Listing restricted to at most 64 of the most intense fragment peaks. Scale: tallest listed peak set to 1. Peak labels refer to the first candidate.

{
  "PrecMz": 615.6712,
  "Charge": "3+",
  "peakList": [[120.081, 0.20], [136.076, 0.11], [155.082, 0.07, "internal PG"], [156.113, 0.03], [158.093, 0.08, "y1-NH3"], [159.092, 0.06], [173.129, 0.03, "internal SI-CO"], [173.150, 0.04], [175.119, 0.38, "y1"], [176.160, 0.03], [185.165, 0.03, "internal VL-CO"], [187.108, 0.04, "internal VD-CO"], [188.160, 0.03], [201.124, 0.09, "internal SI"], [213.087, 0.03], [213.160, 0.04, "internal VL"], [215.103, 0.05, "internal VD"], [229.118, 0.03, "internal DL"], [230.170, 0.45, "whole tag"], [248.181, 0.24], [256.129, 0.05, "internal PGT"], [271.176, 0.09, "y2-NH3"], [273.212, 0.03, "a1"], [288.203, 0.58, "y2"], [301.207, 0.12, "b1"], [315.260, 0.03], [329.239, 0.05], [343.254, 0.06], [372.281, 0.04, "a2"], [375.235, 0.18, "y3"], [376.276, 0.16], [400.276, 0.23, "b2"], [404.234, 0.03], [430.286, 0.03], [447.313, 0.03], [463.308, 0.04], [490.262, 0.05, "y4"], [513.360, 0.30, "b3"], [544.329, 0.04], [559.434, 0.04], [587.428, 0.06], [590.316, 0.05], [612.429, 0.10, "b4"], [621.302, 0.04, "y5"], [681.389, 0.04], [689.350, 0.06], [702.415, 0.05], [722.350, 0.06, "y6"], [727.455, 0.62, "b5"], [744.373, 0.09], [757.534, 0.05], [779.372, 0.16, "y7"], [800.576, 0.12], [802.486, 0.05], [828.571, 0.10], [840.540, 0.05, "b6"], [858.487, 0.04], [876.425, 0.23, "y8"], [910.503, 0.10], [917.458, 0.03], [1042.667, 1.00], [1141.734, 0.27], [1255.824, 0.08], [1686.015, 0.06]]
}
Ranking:
1. [+229.1629]-AVLVDLEPGTMDSIR (0.99)
Modifications: a TMT 6/10/11-plex tag on the N-terminus; Elemental formula: C77[13C]4H138N19[15N]O26S; Theoretical neutral mass: 1843.9916 Da; Share of listed intensity explained: 54%; Cleavages seen: 14 of 14; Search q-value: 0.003; Neutral mass: 1843.992 Da; Stretches of unproven order: none

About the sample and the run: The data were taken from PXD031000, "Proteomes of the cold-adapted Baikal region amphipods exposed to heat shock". Sample details: organism: Eulimnogammarus cyaneus; material: whole body; mixed conditions: heat shock (24.6 °C, 24 h), control 6 °C before and after exposition, pooled reference. Cleavage enzyme: trypsin. The mass spectrometer used for acquisition was Q Exactive. Peaks come from MaxQuant's processed lists, in which most multiply charged fragments are given as 1+.